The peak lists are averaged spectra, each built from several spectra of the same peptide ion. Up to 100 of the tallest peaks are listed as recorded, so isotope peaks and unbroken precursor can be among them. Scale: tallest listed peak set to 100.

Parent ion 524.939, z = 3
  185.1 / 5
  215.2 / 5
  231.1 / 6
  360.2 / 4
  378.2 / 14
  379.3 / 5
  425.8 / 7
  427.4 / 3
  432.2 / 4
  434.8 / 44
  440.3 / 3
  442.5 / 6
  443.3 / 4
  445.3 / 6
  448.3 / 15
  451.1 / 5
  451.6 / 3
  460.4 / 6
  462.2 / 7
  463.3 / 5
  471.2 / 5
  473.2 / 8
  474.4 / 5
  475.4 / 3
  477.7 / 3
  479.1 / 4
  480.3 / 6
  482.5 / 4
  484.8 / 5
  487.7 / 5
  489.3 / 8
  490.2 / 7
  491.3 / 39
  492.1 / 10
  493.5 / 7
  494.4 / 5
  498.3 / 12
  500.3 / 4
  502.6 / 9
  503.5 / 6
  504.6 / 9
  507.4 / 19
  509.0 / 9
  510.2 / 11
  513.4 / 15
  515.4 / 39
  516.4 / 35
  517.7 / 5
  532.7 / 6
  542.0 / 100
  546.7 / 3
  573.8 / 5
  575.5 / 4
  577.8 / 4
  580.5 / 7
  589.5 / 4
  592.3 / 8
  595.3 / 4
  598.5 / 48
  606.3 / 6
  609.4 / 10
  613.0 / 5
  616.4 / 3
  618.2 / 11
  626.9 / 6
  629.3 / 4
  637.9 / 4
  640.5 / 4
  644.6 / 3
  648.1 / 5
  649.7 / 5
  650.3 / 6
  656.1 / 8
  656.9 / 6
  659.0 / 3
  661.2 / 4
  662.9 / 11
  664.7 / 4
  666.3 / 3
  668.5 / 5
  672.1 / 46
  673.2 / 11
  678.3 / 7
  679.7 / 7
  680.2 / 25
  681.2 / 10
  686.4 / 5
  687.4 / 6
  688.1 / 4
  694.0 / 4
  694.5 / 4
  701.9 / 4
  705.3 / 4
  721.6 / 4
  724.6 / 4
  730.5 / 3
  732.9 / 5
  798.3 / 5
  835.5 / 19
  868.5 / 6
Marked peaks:
y4: 432.2
y8: 868.5
y8^2: 434.8
y10^2: 542.0
y11^2: 598.5
y12^2: 672.1
y12^3: 448.3
b2: 231.1
b3: 378.2
b5: 592.3
b6: 705.3
b4 or y9^2: 491.3
b3+i: 379.3
Assignment: DDFITIPHTTSLGR
Conf.: probable, 90%
Competing matches: none found
PTMs: none; Calculated monoisotopic mass: 1571.7944 Da; Share of listed intensity explained: 36%; Bond coverage: 6 of 13; Protein match: Protein sds23/moc1 (sds23, Q09826); Order not shown by the fragments: P7-T10, S11-R14

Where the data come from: Taxonomy: Schizosaccharomyces pombe. The fragmentation method was CID. The fragment scans are low resolution (about ±0.5 m/z).